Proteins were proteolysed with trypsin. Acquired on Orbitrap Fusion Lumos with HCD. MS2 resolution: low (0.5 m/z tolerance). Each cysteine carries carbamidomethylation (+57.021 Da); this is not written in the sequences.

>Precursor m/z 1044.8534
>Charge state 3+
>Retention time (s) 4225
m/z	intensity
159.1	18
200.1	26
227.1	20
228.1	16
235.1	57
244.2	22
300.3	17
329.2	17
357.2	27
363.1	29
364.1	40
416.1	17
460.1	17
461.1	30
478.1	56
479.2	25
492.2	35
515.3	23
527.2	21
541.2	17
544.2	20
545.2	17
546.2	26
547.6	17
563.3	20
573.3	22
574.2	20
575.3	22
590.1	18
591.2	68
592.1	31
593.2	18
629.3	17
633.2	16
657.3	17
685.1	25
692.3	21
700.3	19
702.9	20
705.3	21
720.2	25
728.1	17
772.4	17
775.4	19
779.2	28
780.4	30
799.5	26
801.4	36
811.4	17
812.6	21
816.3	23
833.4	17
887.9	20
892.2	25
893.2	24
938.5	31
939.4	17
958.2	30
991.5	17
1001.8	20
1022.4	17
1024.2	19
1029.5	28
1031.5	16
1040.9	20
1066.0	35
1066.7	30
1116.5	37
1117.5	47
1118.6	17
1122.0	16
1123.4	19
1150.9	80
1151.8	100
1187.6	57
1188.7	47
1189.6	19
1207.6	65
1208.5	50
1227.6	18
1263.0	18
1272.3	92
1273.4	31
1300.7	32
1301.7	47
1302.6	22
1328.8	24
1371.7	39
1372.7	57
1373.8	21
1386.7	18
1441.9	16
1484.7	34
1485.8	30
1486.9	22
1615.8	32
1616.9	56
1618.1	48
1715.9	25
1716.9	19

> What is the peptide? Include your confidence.
SM(ox)ENIELGLSEAQVMLALASHLSTVESEK (high, 90%); SM(ox)ENIELGLSEAQVMLALASHLSVTESEK (very low, 10%)
The order of two neighbouring residues is in doubt.

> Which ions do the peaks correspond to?
235.1  b2
363.1  y3
364.1  b3
460.1  b4-18
461.1  b4-17
478.1  b4
492.2  y4
515.3  y9^2+
591.2  b5 or y5
692.3  y6
720.2  b6
779.2  y7
833.4  b7
1029.5  y9
1066.0  y20^2+
1116.5  y10
1122.0  y21^2+
1150.9  y22^2+
1187.6  y11
1188.7  y11 iso1
1207.6  y23^2+
1300.7  y12
1371.7  y13
1484.7  y14
1485.8  y14 iso1
1615.8  y15

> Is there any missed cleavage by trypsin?
Count: 0.

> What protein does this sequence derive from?
Kinesin light chain 4 (KLC4, Q9NSK0, Homo sapiens), residues 74 to 102.